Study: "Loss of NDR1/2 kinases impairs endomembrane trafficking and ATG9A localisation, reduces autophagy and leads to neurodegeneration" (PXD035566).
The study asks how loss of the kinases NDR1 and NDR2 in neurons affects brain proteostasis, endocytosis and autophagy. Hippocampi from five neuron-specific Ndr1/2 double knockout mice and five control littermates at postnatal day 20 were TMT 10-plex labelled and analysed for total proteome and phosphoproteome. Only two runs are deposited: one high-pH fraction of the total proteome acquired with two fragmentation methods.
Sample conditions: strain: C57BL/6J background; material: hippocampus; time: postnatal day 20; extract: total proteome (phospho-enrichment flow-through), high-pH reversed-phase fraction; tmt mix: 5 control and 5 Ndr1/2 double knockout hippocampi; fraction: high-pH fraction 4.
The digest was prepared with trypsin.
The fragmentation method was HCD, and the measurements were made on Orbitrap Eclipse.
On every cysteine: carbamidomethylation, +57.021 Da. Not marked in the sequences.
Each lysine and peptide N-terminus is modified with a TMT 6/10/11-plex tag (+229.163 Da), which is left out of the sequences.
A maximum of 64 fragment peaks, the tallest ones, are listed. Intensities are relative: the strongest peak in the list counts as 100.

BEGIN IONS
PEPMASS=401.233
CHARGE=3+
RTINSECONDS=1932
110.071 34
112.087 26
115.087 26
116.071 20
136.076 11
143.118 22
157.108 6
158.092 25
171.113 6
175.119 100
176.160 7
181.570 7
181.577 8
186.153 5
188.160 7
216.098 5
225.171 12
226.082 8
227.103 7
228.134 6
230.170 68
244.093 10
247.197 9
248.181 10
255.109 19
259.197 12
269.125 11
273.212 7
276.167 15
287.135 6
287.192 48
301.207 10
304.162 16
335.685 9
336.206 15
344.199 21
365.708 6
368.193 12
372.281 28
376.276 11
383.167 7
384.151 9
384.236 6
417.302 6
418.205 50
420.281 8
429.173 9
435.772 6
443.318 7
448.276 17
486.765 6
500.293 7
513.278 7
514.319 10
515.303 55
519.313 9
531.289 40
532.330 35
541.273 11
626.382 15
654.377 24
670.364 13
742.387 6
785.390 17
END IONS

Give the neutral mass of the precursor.
M = (m/z − 1.00728) × 3 = 1200.677 Da.

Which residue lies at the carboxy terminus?
Arginine (R)

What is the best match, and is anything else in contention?
* GLDRINER 99%

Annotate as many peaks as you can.
imm. R-NH3 at 112.087 | y1-H2O at 157.108 | y1-NH3 at 158.092 | y1 at 175.119 | int(NE-CO) at 216.098 | int(NE-H2O) at 226.082 | int(IN) at 228.134 | whole tag at 230.170 | int(NE) at 244.093 | a1 at 259.197 | y2-NH3 at 287.135 | b1 at 287.192 | y2 at 304.162 | y5-NH3^2 at 335.685 | b4^2 at 336.206 | y5^2 at 344.199 | a2 at 372.281 | b5-NH3^2 at 384.236 | y3 at 418.205 | y4-H2O at 513.278 | b3 at 515.303 | y4 at 531.289 | b4-NH3 at 654.377 | y5-NH3 at 670.364 | y6-NH3 at 785.390

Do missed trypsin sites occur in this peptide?
1; cleavage was missed after R4.

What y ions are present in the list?
y1, y2, y3, y4 and y5.

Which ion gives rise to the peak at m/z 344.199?
The identity of the m/z 344.199 peak is y5^2: the last 5 residues (RINER), charge 2+.

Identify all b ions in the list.
b1, b3 and b4.